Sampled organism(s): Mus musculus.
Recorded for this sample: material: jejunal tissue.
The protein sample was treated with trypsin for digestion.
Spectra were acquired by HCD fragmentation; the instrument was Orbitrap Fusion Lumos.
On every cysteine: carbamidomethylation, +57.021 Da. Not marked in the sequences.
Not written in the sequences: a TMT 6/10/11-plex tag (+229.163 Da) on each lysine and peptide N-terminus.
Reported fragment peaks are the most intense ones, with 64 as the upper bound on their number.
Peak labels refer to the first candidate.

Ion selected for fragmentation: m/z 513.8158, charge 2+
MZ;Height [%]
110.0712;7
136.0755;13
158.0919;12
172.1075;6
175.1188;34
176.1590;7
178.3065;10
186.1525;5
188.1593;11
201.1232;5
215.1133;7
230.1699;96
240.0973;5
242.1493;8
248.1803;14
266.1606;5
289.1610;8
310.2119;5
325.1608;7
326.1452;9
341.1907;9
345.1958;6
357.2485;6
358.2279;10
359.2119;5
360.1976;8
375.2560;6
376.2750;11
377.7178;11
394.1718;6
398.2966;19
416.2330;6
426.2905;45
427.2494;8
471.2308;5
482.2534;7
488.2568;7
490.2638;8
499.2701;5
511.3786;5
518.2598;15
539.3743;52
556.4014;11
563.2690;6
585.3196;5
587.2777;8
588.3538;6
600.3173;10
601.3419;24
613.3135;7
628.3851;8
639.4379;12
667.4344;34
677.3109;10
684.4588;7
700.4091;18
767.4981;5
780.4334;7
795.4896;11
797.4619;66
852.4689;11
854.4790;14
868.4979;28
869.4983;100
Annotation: y1 +R at 175.12; y3 +QG at 360.20; y4 +Q at 488.26; y5 +L at 601.34; y6 +V at 700.41; b2 +PV at 426.29; b3 +L at 539.37; b4 +Q at 667.43; b5 +Q at 795.49; y1-NH3 at 158.09; y2-NH3 at 215.11; y4-NH3 at 471.23; a2 at 398.30; a3 at 511.38; a4 at 639.44; a5 at 767.50; whole tag at 230.17
Proposed peptides: {"PVLQQGR": "99%"}
Modifications: only the fixed ones
Molecular formula: C42[13C]4H80N13[15N]O12
Calculated mass: 1025.6185 Da
Error: -1.4 ppm
Matched intensity: 42%
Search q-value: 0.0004
Precursor neutral mass: 1025.617 Da